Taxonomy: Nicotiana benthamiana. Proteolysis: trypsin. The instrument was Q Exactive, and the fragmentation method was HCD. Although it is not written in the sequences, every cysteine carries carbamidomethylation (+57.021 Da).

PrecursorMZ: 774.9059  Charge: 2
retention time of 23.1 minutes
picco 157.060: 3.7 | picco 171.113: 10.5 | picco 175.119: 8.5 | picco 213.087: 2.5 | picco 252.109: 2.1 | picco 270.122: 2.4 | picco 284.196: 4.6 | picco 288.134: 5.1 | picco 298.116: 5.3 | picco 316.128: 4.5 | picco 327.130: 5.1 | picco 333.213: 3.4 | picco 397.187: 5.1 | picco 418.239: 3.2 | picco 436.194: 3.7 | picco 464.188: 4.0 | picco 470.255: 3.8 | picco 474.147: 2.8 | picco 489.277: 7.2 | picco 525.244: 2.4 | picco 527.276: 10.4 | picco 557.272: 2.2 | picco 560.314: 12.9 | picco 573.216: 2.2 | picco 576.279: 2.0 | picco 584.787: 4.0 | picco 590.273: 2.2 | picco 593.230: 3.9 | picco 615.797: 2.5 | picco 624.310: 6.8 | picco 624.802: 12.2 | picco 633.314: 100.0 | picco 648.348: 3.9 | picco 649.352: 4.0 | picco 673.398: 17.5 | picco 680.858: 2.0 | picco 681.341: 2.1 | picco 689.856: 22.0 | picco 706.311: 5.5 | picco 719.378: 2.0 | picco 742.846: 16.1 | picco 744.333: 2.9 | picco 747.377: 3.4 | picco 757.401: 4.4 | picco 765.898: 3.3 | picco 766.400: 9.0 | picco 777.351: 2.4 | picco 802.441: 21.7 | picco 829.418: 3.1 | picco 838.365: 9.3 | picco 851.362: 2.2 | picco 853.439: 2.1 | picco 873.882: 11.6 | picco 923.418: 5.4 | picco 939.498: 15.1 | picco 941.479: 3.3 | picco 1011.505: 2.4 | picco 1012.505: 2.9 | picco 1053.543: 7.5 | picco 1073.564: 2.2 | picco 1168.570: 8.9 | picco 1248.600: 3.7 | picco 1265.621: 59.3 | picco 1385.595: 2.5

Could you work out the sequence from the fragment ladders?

With m/z 774.9059 and charge 2+, the precursor has a neutral mass of 1547.797 Da.

y ions read from the C-terminal end; the starting point is water plus a proton (19.018):
y1 175.119: +156.101 = R
y? 418.239: +243.120 = perhaps D + K, or G + W, or R + S (order unknown)
y? 489.277: +71.038 = A
y? 560.314: +71.037 = A
y? 673.398: +113.084 = L/I
y? 802.441: +129.043 = E
y? 939.498: +137.057 = H
y? 1053.543: +114.045 = N
y? 1168.570: +115.027 = D
y? 1265.621: +97.051 = P
Spacing between the final y ion and MH+: 283.18 = unidentified residues

b ladder from the N-terminus, baseline proton = 1.007:
b2 171.113: +170.106 = perhaps A + V, or G + L/I (order unknown)
b3 284.196: +113.083 = L/I
b? 747.377: +463.181 = unidentified residues

These steps get as far as <gap 170.106>LPDNHELAA<gap 243.120>R, leaving the gaps open. Mass does not tell L from I, so L stands for either.

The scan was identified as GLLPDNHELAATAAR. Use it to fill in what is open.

The gap of 170.106 is GL, calculated 170.106.
The gap of 243.120 is TAA, calculated 243.122.
The whole peptide comes to 1547.806 Da, against 1547.797 measured.

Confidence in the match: 90%
Peak identities: 175.119 (y1) | 418.239 (y4) | 489.277 (y5) | 560.314 (y6) | 673.398 (y7) | 802.441 (y8) | 939.498 (y9) | 470.255 (y9++) | 1053.543 (y10) | 527.276 (y10++) | 1168.570 (y11) | 584.787 (y11++) | 1265.621 (y12) | 633.314 (y12++) | 689.856 (y13++) | 171.113 (b2) | 284.196 (b3) | 747.377 (b7) | 576.279 (y11-NH3++) | 1248.600 (y12-NH3) | 624.310 (y12-H2O++) | 624.802 (y12-NH3++) | 680.858 (y13-H2O++) | 681.341 (y13-NH3++) | 719.378 (a7) | 765.898 (parent-H2O++) | 766.400 (parent-NH3++) | 213.087 (int(PD)) | 252.109 (int(NH)) | 327.130 (int(PDN)) | 464.188 (int(PDNH)) | 593.230 (int(PDNHE)) | 706.311 (int(PDNHEL))